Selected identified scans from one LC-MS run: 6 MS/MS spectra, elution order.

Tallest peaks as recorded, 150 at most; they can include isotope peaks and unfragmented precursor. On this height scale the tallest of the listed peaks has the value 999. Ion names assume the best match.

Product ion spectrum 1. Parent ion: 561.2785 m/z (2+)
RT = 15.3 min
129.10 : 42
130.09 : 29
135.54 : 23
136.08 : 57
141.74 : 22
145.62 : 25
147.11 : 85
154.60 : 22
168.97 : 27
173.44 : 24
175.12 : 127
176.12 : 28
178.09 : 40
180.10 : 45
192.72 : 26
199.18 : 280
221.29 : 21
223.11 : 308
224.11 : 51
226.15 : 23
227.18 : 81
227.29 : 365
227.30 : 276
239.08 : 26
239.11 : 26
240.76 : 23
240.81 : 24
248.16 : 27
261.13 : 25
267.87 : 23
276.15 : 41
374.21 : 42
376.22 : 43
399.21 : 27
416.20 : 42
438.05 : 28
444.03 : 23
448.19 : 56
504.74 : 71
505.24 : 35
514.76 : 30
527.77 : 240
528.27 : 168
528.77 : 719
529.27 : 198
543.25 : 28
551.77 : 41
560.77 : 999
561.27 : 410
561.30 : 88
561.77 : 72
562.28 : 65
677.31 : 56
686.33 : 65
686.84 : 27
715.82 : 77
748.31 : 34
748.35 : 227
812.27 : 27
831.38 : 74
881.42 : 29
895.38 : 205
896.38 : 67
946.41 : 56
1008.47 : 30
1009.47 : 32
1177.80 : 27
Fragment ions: [(147.11, "y_1"), (248.16, "y_2"), (376.22, "y_4"), (677.31, "y_7"), (748.35, "y_8"), (895.38, "y_9"), (448.19, "y_9²⁺"), (1008.47, "y_10"), (504.74, "y_10²⁺"), (227.18, "b_2"), (374.21, "b_3"), (129.10, "y_1-H2O"), (130.09, "y_1-NH3"), (831.38, "y_9-CH4SO"), (416.20, "y_9-CH4SO²⁺"), (199.18, "a_2"), (505.24, "y_10²⁺ M+1"), (896.38, "y_9 M+1"), (1009.47, "y_10 M+1")]
Top candidate: ILM[+15.9949]ADADGATK
Conf.: 99%
Not ruled out: none
Elemental formula: C46H80N12O18S
Error: -0.9 ppm
Intensity explained: 23%
Bonds covered: 7 of 10
From protein: Dolichyl-phosphate beta-glucosyltransferase (ALG5, Q9Y673)
Location: 159-169
Protein's organism: Homo sapiens
Observed mass: 1120.542 Da
Order taken from the database: D5-D7, G8-A9

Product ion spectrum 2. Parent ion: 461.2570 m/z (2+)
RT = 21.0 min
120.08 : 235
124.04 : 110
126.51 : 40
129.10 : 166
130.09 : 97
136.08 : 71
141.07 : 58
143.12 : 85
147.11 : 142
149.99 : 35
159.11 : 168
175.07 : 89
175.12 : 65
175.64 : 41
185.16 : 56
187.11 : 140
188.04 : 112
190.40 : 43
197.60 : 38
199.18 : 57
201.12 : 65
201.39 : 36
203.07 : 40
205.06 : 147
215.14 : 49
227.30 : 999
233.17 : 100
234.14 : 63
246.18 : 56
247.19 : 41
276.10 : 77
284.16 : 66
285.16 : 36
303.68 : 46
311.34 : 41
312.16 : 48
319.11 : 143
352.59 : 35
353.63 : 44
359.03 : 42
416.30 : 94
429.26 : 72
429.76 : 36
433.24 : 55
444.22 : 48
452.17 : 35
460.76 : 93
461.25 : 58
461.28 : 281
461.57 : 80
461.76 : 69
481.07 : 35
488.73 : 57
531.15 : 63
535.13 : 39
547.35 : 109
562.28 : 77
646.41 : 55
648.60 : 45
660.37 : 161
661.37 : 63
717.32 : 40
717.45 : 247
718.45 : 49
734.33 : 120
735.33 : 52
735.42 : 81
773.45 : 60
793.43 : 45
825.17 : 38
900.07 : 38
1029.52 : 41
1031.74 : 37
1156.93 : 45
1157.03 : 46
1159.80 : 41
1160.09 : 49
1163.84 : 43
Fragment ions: [(147.11, "y_1"), (246.18, "y_2"), (547.35, "y_5"), (646.41, "y_6"), (717.45, "y_7"), (205.06, "b_2"), (276.10, "b_3"), (129.10, "y_1-H2O"), (130.09, "y_1-NH3"), (215.14, "y_4-NH3²⁺"), (141.07, "b_2-CH4SO"), (429.26, "p-CH4SO²⁺"), (429.76, "p-CH4SO²⁺ M+1"), (718.45, "y_7 M+1")]
Top candidate: GM[+15.9949]AVTISVK
Conf.: 99%
Not ruled out: none
Elemental formula: C39H72N10O13S
Error: -0.7 ppm
Intensity explained: 20%
Bonds covered: 5 of 8
From protein: Interleukin-18 (IL18, Q14116)
Location: 95-103
Protein's organism: Homo sapiens
Observed mass: 920.499 Da
Order taken from the database: G1-M2, T5-S7

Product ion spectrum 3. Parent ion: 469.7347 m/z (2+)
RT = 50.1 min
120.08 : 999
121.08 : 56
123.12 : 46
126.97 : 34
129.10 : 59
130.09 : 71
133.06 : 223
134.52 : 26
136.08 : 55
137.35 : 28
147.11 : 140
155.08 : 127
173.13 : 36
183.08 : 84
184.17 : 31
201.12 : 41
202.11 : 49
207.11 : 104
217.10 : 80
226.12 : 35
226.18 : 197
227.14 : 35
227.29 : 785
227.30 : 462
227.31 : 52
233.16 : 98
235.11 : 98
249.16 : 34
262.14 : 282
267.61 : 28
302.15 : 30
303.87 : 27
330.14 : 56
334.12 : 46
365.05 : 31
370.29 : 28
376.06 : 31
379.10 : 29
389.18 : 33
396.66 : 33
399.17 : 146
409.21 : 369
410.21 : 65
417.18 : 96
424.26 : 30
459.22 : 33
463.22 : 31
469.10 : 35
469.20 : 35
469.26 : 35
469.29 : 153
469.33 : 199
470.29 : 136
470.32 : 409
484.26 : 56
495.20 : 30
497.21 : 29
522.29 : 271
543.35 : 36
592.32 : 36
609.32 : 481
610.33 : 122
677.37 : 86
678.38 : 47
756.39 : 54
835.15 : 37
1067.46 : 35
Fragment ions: [(147.11, "y_1"), (609.32, "y_5"), (756.39, "y_6"), (183.08, "b_2"), (330.14, "b_3"), (129.10, "y_1-H2O"), (130.09, "y_1-NH3"), (155.08, "a_2"), (302.15, "a_3"), (463.22, "int(EYGI)"), (120.08, "F immonium"), (136.08, "Y immonium"), (121.08, "F immonium M+1"), (610.33, "y_5 M+1")]
Top candidate: [-17.0265]-QAFEYGIK
Conf.: 90%
Not ruled out: none
Elemental formula: C45H63N9O13
Error: +0.3 ppm
Intensity explained: 30%
Bonds covered: 3 of 7
From protein: Proprotein convertase subtilisin/kexin type 6 (PCSK6, P29122)
Location: 324-331
Protein's organism: Homo sapiens
Observed mass: 937.455 Da
Order taken from the database: Q1-A2, E4-I7

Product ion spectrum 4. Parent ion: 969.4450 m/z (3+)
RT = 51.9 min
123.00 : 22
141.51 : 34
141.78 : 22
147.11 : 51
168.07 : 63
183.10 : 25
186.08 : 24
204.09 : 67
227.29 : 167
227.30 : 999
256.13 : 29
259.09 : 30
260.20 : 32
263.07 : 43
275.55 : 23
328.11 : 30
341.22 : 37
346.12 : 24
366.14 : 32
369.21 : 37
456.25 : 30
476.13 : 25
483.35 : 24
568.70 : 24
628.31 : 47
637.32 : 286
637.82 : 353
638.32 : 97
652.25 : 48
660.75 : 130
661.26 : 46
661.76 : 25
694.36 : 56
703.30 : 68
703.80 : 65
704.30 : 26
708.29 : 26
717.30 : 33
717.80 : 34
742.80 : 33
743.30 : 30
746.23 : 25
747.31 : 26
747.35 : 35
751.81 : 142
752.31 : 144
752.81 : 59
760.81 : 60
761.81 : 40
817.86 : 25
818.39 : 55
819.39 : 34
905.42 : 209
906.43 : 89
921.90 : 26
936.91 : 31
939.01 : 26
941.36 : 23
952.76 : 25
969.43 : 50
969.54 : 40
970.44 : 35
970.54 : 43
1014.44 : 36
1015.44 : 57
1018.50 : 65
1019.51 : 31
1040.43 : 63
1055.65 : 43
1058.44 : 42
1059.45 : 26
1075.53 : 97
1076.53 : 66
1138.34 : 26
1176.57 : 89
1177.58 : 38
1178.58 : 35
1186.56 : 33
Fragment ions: [(147.11, "y_1"), (260.20, "y_2"), (747.35, "y_6"), (818.39, "y_7"), (905.42, "y_8"), (1018.50, "y_9"), (1075.53, "y_10"), (1176.57, "y_11"), (637.32, "y_12²⁺"), (259.09, "b_2"), (346.12, "b_3"), (1058.44, "b_11"), (660.75, "b_13²⁺"), (717.30, "b_14²⁺"), (760.81, "b_15²⁺"), (628.31, "y_12-H2O²⁺"), (328.11, "b_3-H2O"), (941.36, "b_10-H2O"), (1040.43, "b_11-H2O"), (708.29, "b_14-H2O²⁺"), (751.81, "b_15-H2O²⁺"), (256.13, "int(PTG)"), (369.21, "int(LPTG)"), (456.25, "int(PTGIS)"), (637.82, "y_12²⁺ M+1"), (638.32, "y_12²⁺ M+2"), (661.26, "b_13²⁺ M+1"), (661.76, "b_13²⁺ M+2"), (717.80, "b_14²⁺ M+1"), (752.31, "b_15-H2O²⁺ M+1"), (752.81, "b_15-H2O²⁺ M+2"), (819.39, "y_7 M+1"), (906.43, "y_8 M+1"), (1019.51, "y_9 M+1"), (1059.45, "b_11 M+1"), (1076.53, "y_10 M+1"), (1177.58, "y_11 M+1"), (1178.58, "y_11 M+2")]
Top candidate: EESSSGSSHAVM[+15.9949]DISLPTGISANEEDLK
Conf.: 99%
Not ruled out: none
Elemental formula: C118H192N32O51S
Error: -0.1 ppm
Intensity explained: 52%
Bonds covered: 15 of 27
From protein: Complement C5 (C5, P01031)
Location: 1413-1440
Protein's organism: Homo sapiens
Observed mass: 2905.313 Da
Order taken from the database: S4-V11, M12-D13, N23-D26

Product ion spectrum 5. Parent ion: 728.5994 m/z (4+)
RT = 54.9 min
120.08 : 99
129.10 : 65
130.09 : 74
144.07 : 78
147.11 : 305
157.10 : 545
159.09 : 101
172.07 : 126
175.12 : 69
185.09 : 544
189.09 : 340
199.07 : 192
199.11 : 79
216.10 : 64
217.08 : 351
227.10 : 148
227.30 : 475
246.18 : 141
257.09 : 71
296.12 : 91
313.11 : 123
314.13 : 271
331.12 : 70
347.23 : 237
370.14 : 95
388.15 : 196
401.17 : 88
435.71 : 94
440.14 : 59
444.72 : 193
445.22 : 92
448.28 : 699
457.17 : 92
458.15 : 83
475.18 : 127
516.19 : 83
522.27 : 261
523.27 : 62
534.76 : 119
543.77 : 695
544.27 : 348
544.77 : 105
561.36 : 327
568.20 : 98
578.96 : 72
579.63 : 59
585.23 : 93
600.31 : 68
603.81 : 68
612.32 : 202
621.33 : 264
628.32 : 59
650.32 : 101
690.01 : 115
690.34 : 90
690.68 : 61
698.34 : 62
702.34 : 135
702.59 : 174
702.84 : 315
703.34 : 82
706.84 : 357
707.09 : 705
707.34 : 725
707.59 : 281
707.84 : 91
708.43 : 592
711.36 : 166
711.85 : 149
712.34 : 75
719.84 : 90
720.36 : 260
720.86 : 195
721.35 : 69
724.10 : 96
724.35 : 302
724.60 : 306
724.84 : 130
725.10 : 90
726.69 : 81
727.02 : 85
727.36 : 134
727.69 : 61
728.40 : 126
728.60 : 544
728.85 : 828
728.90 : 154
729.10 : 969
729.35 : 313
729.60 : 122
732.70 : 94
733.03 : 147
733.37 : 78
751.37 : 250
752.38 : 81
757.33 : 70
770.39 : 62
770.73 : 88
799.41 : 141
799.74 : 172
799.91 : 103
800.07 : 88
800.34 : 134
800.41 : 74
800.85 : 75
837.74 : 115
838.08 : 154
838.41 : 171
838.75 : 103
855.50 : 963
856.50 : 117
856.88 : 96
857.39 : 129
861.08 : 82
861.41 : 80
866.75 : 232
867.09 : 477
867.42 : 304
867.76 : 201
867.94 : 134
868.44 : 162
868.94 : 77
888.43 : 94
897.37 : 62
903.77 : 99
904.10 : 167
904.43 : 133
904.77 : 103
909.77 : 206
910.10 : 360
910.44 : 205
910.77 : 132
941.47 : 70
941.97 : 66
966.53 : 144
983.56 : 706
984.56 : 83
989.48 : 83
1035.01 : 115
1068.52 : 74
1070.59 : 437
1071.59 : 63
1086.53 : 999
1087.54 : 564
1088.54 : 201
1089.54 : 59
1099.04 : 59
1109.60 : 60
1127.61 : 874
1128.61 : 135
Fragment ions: [(175.12, "y_1"), (522.27, "y_4"), (650.32, "y_5"), (751.37, "y_6"), (888.43, "y_7"), (444.72, "y_7²⁺"), (989.48, "y_8"), (1086.53, "y_9"), (543.77, "y_9²⁺"), (600.31, "y_10²⁺"), (799.41, "y_14²⁺"), (867.94, "y_15²⁺"), (578.96, "y_15³⁺"), (941.47, "y_16²⁺"), (690.01, "y_17³⁺"), (732.70, "y_18³⁺"), (770.39, "y_19³⁺"), (837.74, "y_21³⁺"), (866.75, "y_22³⁺"), (909.77, "y_23³⁺"), (706.84, "y_24⁴⁺"), (185.09, "b_2"), (314.13, "b_3"), (401.17, "b_4"), (516.19, "b_5"), (800.34, "b_14²⁺"), (856.88, "b_15²⁺"), (435.71, "y_7-H2O²⁺"), (1068.52, "y_9-H2O"), (534.76, "y_9-H2O²⁺"), (296.12, "b_3-H2O"), (157.10, "a_2"), (724.10, "p-H2O⁴⁺"), (724.35, "p-NH3⁴⁺"), (728.60, "p⁴⁺"), (120.08, "F immonium"), (159.09, "W immonium"), (445.22, "y_7²⁺ M+1"), (523.27, "y_4 M+1"), (544.27, "y_9²⁺ M+1"), (544.77, "y_9²⁺ M+2"), (690.34, "y_17³⁺ M+1"), (690.68, "y_17³⁺ M+2"), (707.09, "y_24⁴⁺ M+1"), (707.34, "y_24⁴⁺ M+2"), (707.59, "y_24⁴⁺ M+3"), (724.60, "p-NH3⁴⁺ M+1"), (724.84, "p-NH3⁴⁺ M+2"), (725.10, "p-NH3⁴⁺ M+3"), (728.85, "p⁴⁺ M+1"), (729.10, "p⁴⁺ M+2"), (729.35, "p⁴⁺ M+3"), (733.03, "y_18³⁺ M+1"), (733.37, "y_18³⁺ M+2"), (752.38, "y_6 M+1"), (770.73, "y_19³⁺ M+1"), (799.91, "y_14²⁺ M+1"), (800.41, "y_14²⁺ M+2"), (800.85, "b_14²⁺ M+1"), (838.08, "y_21³⁺ M+1"), (838.41, "y_21³⁺ M+2"), (838.75, "y_21³⁺ M+3"), (857.39, "b_15²⁺ M+1"), (867.09, "y_22³⁺ M+1"), (867.42, "y_22³⁺ M+2"), (867.76, "y_22³⁺ M+3"), (868.44, "y_15²⁺ M+1"), (868.94, "y_15²⁺ M+2"), (910.10, "y_23³⁺ M+1"), (910.44, "y_23³⁺ M+2"), (910.77, "y_23³⁺ M+3"), (941.97, "y_16²⁺ M+1"), (1087.54, "y_9 M+1"), (1088.54, "y_9 M+2"), (1089.54, "y_9 M+3")]
Top candidate: SPESDSIQWFHNGNLIPTHTQPSYR
Conf.: 99%
Not ruled out: none
Elemental formula: C129H187N37O41
Error: -0.0 ppm
Intensity explained: 55%
Bonds covered: 20 of 24
Observed mass: 2910.368 Da
Order taken from the database: N12-N14, P22-Y24
Likely also present: DTNGSQFFITTVK (2+), giving y_1 147.11, b_2 217.08, y_2 246.18, b_3 331.12, y_3 347.23, b_4 388.15, y_4 448.28, b_5 475.18, y_5 561.36, y_6 708.43, y_7 855.50, b_8 897.37, y_8 983.56, y_9 1070.59, y_10 1127.61

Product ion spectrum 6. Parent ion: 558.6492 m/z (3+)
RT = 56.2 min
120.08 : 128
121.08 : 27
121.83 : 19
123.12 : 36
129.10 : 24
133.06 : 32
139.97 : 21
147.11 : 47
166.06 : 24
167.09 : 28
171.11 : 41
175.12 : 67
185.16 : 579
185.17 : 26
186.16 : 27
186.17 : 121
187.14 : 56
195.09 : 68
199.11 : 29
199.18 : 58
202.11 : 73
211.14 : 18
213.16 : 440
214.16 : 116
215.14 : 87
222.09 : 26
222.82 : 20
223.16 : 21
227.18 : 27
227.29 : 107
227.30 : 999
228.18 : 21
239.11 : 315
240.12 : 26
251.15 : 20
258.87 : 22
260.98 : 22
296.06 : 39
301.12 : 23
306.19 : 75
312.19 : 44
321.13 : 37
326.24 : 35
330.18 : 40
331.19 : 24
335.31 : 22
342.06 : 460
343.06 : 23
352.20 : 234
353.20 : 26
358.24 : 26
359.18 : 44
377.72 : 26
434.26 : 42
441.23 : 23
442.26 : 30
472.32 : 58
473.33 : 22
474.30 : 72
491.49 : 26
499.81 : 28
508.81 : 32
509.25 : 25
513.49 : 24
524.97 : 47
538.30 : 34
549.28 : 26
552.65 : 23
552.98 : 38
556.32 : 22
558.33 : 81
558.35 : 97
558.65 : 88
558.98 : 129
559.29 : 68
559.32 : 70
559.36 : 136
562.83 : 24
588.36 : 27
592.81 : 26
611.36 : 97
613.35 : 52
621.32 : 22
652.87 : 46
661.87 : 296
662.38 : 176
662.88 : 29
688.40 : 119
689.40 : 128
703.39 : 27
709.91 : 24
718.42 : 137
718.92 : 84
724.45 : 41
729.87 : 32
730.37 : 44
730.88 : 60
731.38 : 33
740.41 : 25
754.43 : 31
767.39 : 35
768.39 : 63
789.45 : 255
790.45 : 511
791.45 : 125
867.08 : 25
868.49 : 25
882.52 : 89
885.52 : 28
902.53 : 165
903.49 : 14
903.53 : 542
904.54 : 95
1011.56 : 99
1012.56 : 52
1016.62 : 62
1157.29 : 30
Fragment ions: [(175.12, "y_1"), (474.30, "y_4"), (611.36, "y_5"), (306.19, "y_5²⁺"), (724.45, "y_6"), (882.52, "y_8"), (1011.56, "y_9"), (562.83, "y_10²⁺"), (613.35, "y_11²⁺"), (661.87, "y_12²⁺"), (718.42, "y_13²⁺"), (524.97, "y_14³⁺"), (239.11, "b_2"), (352.20, "b_3"), (652.87, "y_12-H2O²⁺"), (552.65, "p-H2O³⁺"), (558.65, "p³⁺"), (312.19, "int(LPT)"), (441.23, "int(PTIE)"), (240.12, "b_2 M+1"), (353.20, "b_3 M+1"), (552.98, "p-H2O³⁺ M+1"), (558.98, "p³⁺ M+1"), (559.32, "p³⁺ M+2"), (662.38, "y_12²⁺ M+1"), (662.88, "y_12²⁺ M+2"), (718.92, "y_13²⁺ M+1"), (1012.56, "y_9 M+1")]
Top candidate: THLPTIESAIHSVLR
Conf.: 99%
Not ruled out: none
Elemental formula: C74H124N22O22
Error: -0.2 ppm
Intensity explained: 25%
Bonds covered: 11 of 14
From protein: Isoform 4 of Inhibitor of nuclear factor kappa-B kinase-interacting protein (IKBIP, Q70UQ0-4)
Location: 271-285
Protein's organism: Homo sapiens
Observed mass: 1672.926 Da
Order taken from the database: S8-A9, S12-L14
Likely also present: VLITTDLLAR (2+), giving b_2 213.16, b_3 326.24, y_4 472.32, y_6 688.40, y_7 789.45, y_8 902.53

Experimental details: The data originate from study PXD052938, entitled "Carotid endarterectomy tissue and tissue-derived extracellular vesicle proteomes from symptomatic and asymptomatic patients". Material from Homo sapiens was analysed. The enzyme used for digestion was trypsin. How were the spectra acquired? On Orbitrap Exploris 480, using HCD.